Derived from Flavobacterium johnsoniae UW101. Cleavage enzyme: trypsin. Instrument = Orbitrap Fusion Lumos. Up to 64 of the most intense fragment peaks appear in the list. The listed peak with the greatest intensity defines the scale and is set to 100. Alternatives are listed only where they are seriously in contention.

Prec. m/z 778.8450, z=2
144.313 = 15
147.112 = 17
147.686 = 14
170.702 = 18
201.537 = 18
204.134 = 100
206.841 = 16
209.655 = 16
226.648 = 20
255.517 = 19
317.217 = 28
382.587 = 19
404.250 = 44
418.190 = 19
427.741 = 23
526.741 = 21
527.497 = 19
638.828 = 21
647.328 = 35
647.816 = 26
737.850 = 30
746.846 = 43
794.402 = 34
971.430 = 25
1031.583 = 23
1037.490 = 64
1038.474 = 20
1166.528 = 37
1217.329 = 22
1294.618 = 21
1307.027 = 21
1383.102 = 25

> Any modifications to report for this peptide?
Yes, specifically oxidation on M1.

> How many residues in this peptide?
Peptide length = 13 residues.

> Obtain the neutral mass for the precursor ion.
1555.675 Da = 2 × (m/z − 1.00728).

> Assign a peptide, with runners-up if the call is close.
M(ox)DKENEFENSLGK
Reliability: 99%

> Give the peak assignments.
m/z 147.112: y1
m/z 204.134: y2
m/z 317.217: y3
m/z 404.250: y4
m/z 647.328: y6
m/z 647.816: y11^2
m/z 746.846: precursor-CH4SO^2
m/z 794.402: y7
m/z 1037.490: y9
m/z 1166.528: y10
m/z 1294.618: y11

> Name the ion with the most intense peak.
For m/z 204.134, the assignment is y2: the last 2 residues (GK), charge 1+.